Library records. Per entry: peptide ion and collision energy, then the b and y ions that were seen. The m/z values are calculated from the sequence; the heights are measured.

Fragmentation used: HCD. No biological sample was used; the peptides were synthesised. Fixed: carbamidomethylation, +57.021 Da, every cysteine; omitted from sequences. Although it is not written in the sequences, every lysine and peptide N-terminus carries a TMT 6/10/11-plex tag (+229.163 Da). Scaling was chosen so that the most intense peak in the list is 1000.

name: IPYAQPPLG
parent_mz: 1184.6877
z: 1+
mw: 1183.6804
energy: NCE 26
masses: [286.176, 343.254, 383.229, 603.370, 674.407, 802.466, 842.441, 899.519, 1109.656]
heights: [20, 160, 350, 50, 180, 1000, 270, 50, 50]
annotation: ["y3+", "b1+", "y4+", "b3+", "b4+", "b5+", "y8+", "b6+", "b8+"]

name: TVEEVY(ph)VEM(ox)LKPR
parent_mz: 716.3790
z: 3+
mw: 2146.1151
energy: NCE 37
masses: [175.119, 272.172, 315.218, 331.218, 371.760, 430.286, 445.278, 509.799, 559.329, 629.430, 680.849, 688.371, 730.383, 742.514, 787.440, 889.549, 908.960, 938.483, 987.009, 1018.592, 1030.470, 1129.538, 1258.581]
heights: [270, 1000, 270, 440, 280, 340, 230, 50, 500, 130, 50, 810, 60, 120, 780, 40, 40, 110, 90, 40, 360, 100, 200]
annotation: ["y1+", "y2+", "y3++", "b1+", "y4++", "b2+", "y5++", "y6++", "b3+", "y3+", "y8++", "b4+", "y9++", "y4+", "b5+", "y5+", "y12++", "b11++", "b12++", "y6+", "b6+", "b7+", "b8+"]

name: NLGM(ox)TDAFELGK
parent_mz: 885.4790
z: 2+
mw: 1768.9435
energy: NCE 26
masses: [344.213, 376.276, 433.297, 457.297, 514.319, 546.381, 661.354, 675.424, 822.492, 877.429, 893.529, 948.466, 1008.556, 1109.604, 1224.577, 1313.661, 1337.661, 1394.682, 1426.745]
heights: [300, 100, 500, 350, 80, 440, 70, 90, 100, 920, 1000, 80, 80, 80, 260, 190, 300, 90, 230]
annotation: ["b1+", "y1+", "y2+", "b2+", "b3+", "y3+", "b4+", "y4+", "y5+", "b6+", "y6+", "b7+", "y7+", "y8+", "b9+", "y10+", "b10+", "b11+", "y11+"]

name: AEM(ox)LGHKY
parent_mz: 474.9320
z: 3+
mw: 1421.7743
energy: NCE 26
masses: [338.703, 367.213, 423.755, 430.250, 442.729, 497.273, 539.339, 577.285, 676.398, 690.369, 733.419, 747.391]
heights: [450, 220, 40, 260, 420, 40, 1000, 490, 440, 170, 250, 500]
annotation: ["y3++", "y4++", "y5++", "b2+", "b6++", "y6++", "y2+", "b3+", "y3+", "b4+", "y4+", "b5+"]

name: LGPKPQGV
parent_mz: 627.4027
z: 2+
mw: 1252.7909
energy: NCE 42
masses: [118.086, 303.166, 343.254, 400.219, 400.276, 427.797, 476.323, 497.328, 540.352, 568.863, 757.477, 854.530, 911.551]
heights: [20, 80, 1000, 560, 650, 670, 70, 60, 320, 100, 150, 240, 540]
annotation: ["y1+", "y3+", "b1+", "y4+", "b2+", "b4++", "b5++", "b3+", "b6++", "b7++", "y5+", "y6+", "y7+"]

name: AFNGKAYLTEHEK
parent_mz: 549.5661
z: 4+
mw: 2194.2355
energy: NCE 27
masses: [321.692, 376.276, 386.214, 436.737, 488.803, 505.318, 524.321, 564.315, 605.853, 607.330, 642.377, 662.395, 712.919, 777.440]
heights: [1000, 875, 125, 125, 250, 1000, 625, 500, 625, 375, 375, 375, 375, 875]
annotation: ["y3++", "y1+", "y4++", "y5++", "b5++", "y2+", "b6++", "b11+++", "b7++", "b12+++", "y3+", "b8++", "b9++", "b10++"]

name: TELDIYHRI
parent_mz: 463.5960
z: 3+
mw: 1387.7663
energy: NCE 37
masses: [132.102, 213.135, 288.203, 294.666, 331.218, 425.262, 460.260, 573.345, 588.325, 688.371, 701.409, 801.456, 816.436]
heights: [20, 90, 100, 60, 110, 470, 610, 190, 580, 1000, 90, 40, 90]
annotation: ["y1+", "y3++", "y2+", "y4++", "b1+", "y3+", "b2+", "b3+", "y4+", "b4+", "y5+", "b5+", "y6+"]